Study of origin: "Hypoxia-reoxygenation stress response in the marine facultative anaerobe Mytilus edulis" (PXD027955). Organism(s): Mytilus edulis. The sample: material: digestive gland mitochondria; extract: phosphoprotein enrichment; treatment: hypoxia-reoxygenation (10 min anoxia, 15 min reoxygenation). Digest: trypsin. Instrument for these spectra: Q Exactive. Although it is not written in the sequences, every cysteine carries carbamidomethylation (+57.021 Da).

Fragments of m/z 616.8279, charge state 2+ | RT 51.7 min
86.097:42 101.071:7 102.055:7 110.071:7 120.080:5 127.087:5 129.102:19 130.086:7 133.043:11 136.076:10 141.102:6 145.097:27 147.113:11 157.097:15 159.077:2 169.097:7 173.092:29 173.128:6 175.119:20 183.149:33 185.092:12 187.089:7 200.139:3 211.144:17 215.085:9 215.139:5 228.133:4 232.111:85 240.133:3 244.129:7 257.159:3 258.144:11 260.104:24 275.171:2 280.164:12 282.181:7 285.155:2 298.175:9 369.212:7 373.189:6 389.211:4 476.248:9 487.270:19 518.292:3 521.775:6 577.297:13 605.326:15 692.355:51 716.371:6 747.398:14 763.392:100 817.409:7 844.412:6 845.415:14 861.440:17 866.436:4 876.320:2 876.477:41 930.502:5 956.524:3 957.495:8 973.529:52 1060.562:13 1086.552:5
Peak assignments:
- y1 +R, 175.12
- y4 +TLE, 518.29
- y5 +S, 605.33
- y6 +S, 692.36
- y7 +A, 763.39
- y8 +L, 876.48
- y9 +P, 973.53
- y9^2, 487.27
- y10 +S, 1060.56
- b2 +TA, 173.09
- y10-H2O^2, 521.78
- a2, 145.10
- SP-CO internal, 157.10
- AS internal, 159.08
- PL-CO internal, 183.15
- SP internal, 185.09
- PL internal, 211.14
- TL internal, 215.14
- SPL-H2O internal, 280.16
- PLA internal, 282.18
- SPL internal, 298.18
- ASPL internal, 369.21
- Imm-L/I, 86.10
- Imm-E, 102.06
Likeliest peptide: TASPLASSTLER
Conf.: firm
PTMs: none | Formula: C51H89N15O20 | Calculated monoisotopic mass: 1231.6408 Da | Precursor error: +0.3 ppm | Share of listed intensity explained: 59% | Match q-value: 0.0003 | Precursor neutral mass: 1231.641 Da | Residues the ladder does not order: T1-A2, T9-E11
Looks chimeric with: CVLNGLTSNQK (2+), giving y1 147.11, b2 260.10, y2 275.17, b3 373.19, y3 389.21, y4 476.25, y5 577.30, y7 747.40, b8 845.42, y8 861.44